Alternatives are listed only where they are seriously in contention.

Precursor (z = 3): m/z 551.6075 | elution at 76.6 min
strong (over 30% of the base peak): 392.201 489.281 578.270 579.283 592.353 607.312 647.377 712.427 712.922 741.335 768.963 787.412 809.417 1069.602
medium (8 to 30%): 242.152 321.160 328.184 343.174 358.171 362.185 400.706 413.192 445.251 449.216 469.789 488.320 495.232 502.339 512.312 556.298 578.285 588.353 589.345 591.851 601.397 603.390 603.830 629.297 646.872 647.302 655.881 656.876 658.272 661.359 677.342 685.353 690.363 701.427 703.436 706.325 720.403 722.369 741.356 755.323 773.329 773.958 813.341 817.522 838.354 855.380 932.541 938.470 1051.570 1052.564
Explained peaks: 321.160 y2; 392.201 y3; 578.270 y4; 741.335 y5; 855.380 y6; 328.184 b3; 556.298 b5; 685.353 b6; 838.354 y6-NH3
Best candidate: LVDVEELNYWAC(+71.04)K (firm)
Calculated monoisotopic mass: 1651.7916 Da; Matched intensity: 19%; Cleavages seen: 8 of 12; Species: Homo sapiens

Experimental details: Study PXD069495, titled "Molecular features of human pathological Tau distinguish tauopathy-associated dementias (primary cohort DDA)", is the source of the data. Taxonomy: Homo sapiens. Experimental condition: material: cerebral cortex; clinical group: Alzheimer disease; extract: sarkosyl-insoluble fraction. Peptides were generated by digestion with trypsin. The mass spectrometer used for acquisition was timsTOF Pro.